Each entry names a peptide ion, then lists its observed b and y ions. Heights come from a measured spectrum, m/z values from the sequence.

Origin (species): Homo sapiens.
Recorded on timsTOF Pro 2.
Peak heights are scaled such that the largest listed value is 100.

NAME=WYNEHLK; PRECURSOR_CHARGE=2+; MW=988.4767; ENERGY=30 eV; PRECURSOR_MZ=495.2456
|Peak|m/e|Relative intensity|label|
|:-:|:-:|:-:|:-:|
|1|843.38|23|b6|
|2|803.40|100|y6|
|3|730.29|33|b5|
|4|640.34|96|y5|
|5|593.24|41|b4|
|6|526.30|35|y4|
|7|464.19|18|b3|
|8|397.26|60|y3|
|9|350.15|41|b2|
|10|260.20|44|y2|
//

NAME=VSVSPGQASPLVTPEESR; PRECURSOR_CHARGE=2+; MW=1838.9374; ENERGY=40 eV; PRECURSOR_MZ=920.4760
|Peak|m/e|Relative intensity|label|
|:-:|:-:|:-:|:-:|
|1|1370.69|11|y13|
|2|1223.66|10|b13|
|3|1185.61|11|y11|
|4|1114.57|11|y10|
|5|1027.54|10|y9|
|6|813.41|59|b9|
|7|726.38|11|b8|
|8|718.34|35|y6|
|9|655.34|50|b7|
|10|617.29|100|y5|
|11|527.28|34|b6|
|12|520.24|61|y4|
|13|470.26|10|b5|
|14|391.19|44|y3|
|15|373.21|13|b4|
|16|286.18|35|b3|
//

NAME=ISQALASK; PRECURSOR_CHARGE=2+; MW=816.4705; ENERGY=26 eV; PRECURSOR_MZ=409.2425
|Peak|m/e|Relative intensity|label|
|:-:|:-:|:-:|:-:|
|1|704.39|100|y7|
|2|617.36|33|y6|
|3|489.30|56|y5|
|4|418.27|24|y4|
|5|400.22|17|b4|
|6|329.18|11|b3|
|7|305.18|38|y3|
|8|234.14|21|y2|
|9|201.12|32|b2|
//

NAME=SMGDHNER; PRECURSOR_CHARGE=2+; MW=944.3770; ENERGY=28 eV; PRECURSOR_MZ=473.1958
|Peak|m/e|Relative intensity|label|
|:-:|:-:|:-:|:-:|
|1|858.35|17|y7|
|2|727.31|100|y6|
|3|670.29|23|y5|
|4|642.23|4|b6|
|5|555.26|46|y4|
|6|418.20|24|y3|
|7|391.13|12|b4|
|8|304.16|4|y2|
|9|276.10|9|b3|
//

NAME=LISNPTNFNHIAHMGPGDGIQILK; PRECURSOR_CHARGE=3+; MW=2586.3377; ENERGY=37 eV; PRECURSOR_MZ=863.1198
|Peak|m/e|Relative intensity|label|
|:-:|:-:|:-:|:-:|
|1|1237.63|13|y23^2|
|2|1181.09|40|y22^2|
|3|1164.58|47|b22^2|
|4|1138.56|42|b10|
|5|1137.58|54|y21^2|
|6|1128.61|26|y11|
|7|1080.55|60|y20^2|
|8|1044.01|26|b20^2|
|9|1032.03|64|y19^2|
|10|997.57|14|y10|
|11|981.50|34|y18^2|
|12|958.96|42|b18^2|
|13|940.55|42|y9|
|14|924.48|28|y17^2|
|15|850.95|51|y16^2|
|16|843.49|22|y8|
|17|824.41|11|b15^2|
|18|795.90|61|b14^2|
|19|793.93|54|y15^2|
|20|730.38|12|b13^2|
|21|725.40|27|y14^2|
|22|671.45|61|y6|
|23|633.34|67|y12^2|
|24|626.35|39|b6|
|25|564.81|59|y11^2|
|26|501.34|11|y4|
|27|470.78|100|y9^2|
|28|428.25|31|b4|
|29|314.21|32|b3|
//

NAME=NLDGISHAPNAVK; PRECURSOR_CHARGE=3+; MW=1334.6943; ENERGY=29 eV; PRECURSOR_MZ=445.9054
|Peak|m/e|Relative intensity|label|
|:-:|:-:|:-:|:-:|
|1|823.44|36|y8|
|2|736.41|51|y7|
|3|599.35|67|y6|
|4|528.31|61|y5|
|5|497.28|100|y10^2|
|6|431.26|15|y4|
|7|412.22|78|y8^2|
|8|368.71|98|y7^2|
|9|264.66|84|y5^2|
|10|228.13|33|b2|
//

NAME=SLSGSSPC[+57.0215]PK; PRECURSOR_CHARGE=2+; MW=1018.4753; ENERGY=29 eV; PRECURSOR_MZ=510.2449
|Peak|m/e|Relative intensity|label|
|:-:|:-:|:-:|:-:|
|1|819.37|100|y8|
|2|732.33|47|y7|
|3|675.31|37|y6|
|4|588.28|12|y5|
|5|501.25|53|y4|
|6|404.20|53|y3|
|7|288.16|35|b3|
|8|244.17|48|y2|
//

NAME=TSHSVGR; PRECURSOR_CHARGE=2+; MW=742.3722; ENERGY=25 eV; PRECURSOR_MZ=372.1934
|Peak|m/e|Relative intensity|label|
|:-:|:-:|:-:|:-:|
|1|642.33|40|y6|
|2|569.27|5|b6|
|3|555.30|50|y5|
|4|512.25|12|b5|
|5|418.24|100|y4|
|6|413.18|12|b4|
|7|331.21|28|y3|
|8|326.15|26|b3|
|9|232.14|19|y2|
//

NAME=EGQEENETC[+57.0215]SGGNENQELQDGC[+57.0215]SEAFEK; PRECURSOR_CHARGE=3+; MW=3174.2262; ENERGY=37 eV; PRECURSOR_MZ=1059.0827
|Peak|m/e|Relative intensity|label|
|:-:|:-:|:-:|:-:|
|1|1221.43|17|b11|
|2|1170.47|41|y10|
|3|1164.41|34|b10|
|4|1077.38|16|b9|
|5|1049.93|77|y19^2|
|6|1006.42|39|y18^2|
|7|977.91|42|y17^2|
|8|927.39|20|y8|
|9|917.35|36|b8|
|10|827.85|80|y14^2|
|11|816.30|70|b7|
|12|770.83|67|y13^2|
|13|642.28|61|y11^2|
|14|623.30|69|y5|
|15|585.74|100|y10^2|
|16|573.22|45|b5|
|17|494.26|34|y4|
|18|444.17|36|b4|
//

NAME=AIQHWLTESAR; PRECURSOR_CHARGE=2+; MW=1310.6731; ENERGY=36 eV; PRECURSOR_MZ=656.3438
|Peak|m/e|Relative intensity|label|
|:-:|:-:|:-:|:-:|
|1|1127.56|36|y9|
|2|999.50|41|y8|
|3|979.50|43|b8|
|4|862.44|73|y7|
|5|749.41|11|b6|
|6|676.36|60|y6|
|7|636.33|41|b5|
|8|563.28|100|y5|
|9|462.23|62|y4|
|10|450.25|74|b4|
|11|333.19|64|y3|
|12|313.19|68|b3|
|13|246.16|21|y2|
//

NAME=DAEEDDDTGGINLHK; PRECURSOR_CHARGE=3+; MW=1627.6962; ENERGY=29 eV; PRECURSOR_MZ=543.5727
|Peak|m/e|Relative intensity|label|
|:-:|:-:|:-:|:-:|
|1|954.50|11|y9|
|2|738.43|100|y7|
|3|721.82|70|y13^2|
|4|681.40|38|y6|
|5|657.30|42|y12^2|
|6|624.38|12|y5|
|7|592.78|52|y11^2|
|8|535.27|24|y10^2|
|9|511.30|59|y4|
|10|477.75|73|y9^2|
|11|420.24|52|y8^2|
|12|369.72|82|y7^2|
|13|316.11|49|b3|
//